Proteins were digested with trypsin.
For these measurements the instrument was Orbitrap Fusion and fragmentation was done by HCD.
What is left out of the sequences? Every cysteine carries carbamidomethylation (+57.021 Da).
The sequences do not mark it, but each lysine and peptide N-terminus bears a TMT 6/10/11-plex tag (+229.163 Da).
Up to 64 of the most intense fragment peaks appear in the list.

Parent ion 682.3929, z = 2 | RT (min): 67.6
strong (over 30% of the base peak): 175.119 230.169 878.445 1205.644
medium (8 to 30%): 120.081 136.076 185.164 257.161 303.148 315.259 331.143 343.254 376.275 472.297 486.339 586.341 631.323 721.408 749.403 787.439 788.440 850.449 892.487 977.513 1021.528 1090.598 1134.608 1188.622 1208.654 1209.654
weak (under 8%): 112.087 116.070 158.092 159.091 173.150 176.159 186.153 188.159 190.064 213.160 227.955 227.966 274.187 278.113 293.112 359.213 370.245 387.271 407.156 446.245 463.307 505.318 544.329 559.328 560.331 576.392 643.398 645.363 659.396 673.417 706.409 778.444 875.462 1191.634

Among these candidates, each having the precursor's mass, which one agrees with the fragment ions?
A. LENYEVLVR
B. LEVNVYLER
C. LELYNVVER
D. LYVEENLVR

Option A, LENYEVLVR. The matched b and y ions number 14 for A, 5 for B, 5 for C and 7 for D.

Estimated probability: 99%
Interpreted peaks: 112.087: immonium R-NH3; 136.076: immonium Y; 158.092: y1-NH3; 175.119: y1; 185.164: int(VL-CO); 213.160: int(VL); 230.169: whole tag; 257.161: y2-NH3; 274.187: y2; 278.113: int(NY); 293.112: int(YE); 315.259: a1; 343.254: b1; 370.245: y3-NH3; 387.271: y3; 407.156: int(ENY); 472.297: b2; 486.339: y4; 586.341: b3; 721.408: a4; 749.403: b4; 778.444: y6; 850.449: a5; 875.462: y7-NH3; 878.445: b5; 892.487: y7; 977.513: b6; 1021.528: y8; 1090.598: b7